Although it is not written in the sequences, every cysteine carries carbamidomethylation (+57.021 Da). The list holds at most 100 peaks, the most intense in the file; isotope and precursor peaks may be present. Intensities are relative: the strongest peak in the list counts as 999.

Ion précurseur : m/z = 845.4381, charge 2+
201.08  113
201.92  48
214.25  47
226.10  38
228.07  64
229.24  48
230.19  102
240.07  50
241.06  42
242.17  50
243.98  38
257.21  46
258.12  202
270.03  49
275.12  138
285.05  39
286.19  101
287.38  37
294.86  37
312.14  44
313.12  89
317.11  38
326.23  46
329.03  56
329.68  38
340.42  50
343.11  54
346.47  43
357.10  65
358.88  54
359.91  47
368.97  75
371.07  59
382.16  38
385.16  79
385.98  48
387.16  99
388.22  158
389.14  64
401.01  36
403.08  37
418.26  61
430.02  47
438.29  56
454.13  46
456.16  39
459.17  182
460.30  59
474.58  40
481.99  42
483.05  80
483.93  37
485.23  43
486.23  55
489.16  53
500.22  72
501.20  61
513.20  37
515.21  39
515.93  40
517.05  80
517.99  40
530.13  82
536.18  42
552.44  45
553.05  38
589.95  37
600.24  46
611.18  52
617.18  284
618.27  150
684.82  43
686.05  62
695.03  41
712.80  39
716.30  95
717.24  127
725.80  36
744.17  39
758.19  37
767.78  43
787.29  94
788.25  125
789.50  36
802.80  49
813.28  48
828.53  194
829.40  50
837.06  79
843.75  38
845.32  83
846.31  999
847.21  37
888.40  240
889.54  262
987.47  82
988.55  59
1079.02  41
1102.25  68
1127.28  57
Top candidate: GEVTSDNVTAVSAAIQK
Posterior probability: 99%
PTMs: none; Elemental formula: C70H120N20O28; Theoretical neutral mass: 1688.8581 Da; Error: +2.1 ppm; Backbone bonds with an ion: 11 of 16; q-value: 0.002; Protein match: Swarming motility protein SwrC (swrC, O31501); Position in protein: 838-854; Taxon: Bacillus subtilis; Specificity: one end was not made by the enzyme; Residues the ladder does not order: G1-V3, S5-N7, Q16-K17
Fragment matches: 258.12 a3, 275.12 y2, 286.19 b3, 368.97 b4-H2O, 387.16 b4, 388.22 y3, 456.16 b5-H2O, 459.17 y4, 460.30 y4 M+1, 530.13 y5, 617.18 y6, 618.27 y6 M+1, 686.05 b7-NH3, 716.30 y7, 787.29 y8, 888.40 y9, 987.47 y10, 988.55 y10 M+1

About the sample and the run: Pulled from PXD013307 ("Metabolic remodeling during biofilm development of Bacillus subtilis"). This one is from Bacillus subtilis subsp. subtilis NCIB 3610 = ATCC 6051 = DSM 10. Conditions of this sample: strain: NCIB 3610; material: pellicle biofilm cells; time: 28 h. Peptides were generated by digestion with trypsin. For these spectra the fragmentation method was HCD. Expect fragment mass errors of up to 0.5 m/z.